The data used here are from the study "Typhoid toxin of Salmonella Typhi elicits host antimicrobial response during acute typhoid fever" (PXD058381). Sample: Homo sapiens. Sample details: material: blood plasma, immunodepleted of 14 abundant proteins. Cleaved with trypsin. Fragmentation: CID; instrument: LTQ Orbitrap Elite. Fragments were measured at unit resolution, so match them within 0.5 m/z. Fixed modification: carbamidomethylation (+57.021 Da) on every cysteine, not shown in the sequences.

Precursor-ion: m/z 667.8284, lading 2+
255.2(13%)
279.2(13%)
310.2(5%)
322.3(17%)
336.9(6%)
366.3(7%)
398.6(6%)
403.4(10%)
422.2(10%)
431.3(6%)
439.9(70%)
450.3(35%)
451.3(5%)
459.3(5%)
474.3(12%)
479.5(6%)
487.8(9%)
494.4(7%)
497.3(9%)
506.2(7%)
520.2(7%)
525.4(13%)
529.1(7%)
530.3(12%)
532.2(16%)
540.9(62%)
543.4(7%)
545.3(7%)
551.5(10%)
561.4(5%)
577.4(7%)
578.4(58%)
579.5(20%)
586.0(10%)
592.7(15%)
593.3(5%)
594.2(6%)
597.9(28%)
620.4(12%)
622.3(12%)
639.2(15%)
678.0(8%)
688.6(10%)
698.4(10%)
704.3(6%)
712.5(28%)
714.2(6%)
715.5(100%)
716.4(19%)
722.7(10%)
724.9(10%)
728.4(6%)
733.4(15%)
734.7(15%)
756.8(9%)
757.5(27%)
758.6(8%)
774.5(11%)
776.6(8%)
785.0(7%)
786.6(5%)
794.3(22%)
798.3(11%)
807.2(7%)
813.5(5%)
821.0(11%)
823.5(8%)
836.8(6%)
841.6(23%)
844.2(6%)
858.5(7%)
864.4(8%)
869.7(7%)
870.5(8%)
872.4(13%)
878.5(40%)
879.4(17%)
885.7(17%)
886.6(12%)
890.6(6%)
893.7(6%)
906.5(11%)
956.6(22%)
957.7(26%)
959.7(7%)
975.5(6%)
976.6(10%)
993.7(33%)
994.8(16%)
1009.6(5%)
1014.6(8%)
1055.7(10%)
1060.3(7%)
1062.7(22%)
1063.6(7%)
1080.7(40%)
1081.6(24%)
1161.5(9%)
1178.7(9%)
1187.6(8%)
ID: [+27.9949]-IISDYHQQFR
Reliability: 85%
Close rivals: something unlisted (15%)
Formula: C60H87N17O18
Precursor mass error: +0.6 ppm
Share of listed intensity explained: 47%
Protein's organism: Homo sapiens
Neutral mass: 1333.642 Da
Order not shown by the fragments: I1-I2, F9-R10
Assignments: b2+ = 255.2, y2+ = 322.3, y6++ = 439.9, y3+ = 450.3, y3+ isotope = 451.3, y7++ = 497.3, y8++ = 540.9, y4-NH3+ = 561.4, y4+ = 578.4, y4+ isotope = 579.5, b5+ = 620.4, y5+ = 715.5, y5+ isotope = 716.4, b6+ = 757.5, b6+ isotope = 758.6, y6+ = 878.5, y6+ isotope = 879.4, b7+ = 885.7, b7+ isotope = 886.6, y7-H2O+ = 975.5, y7-NH3+ = 976.6, y7+ = 993.7, y7+ isotope = 994.8, y8+ = 1080.7, y8+ isotope = 1081.6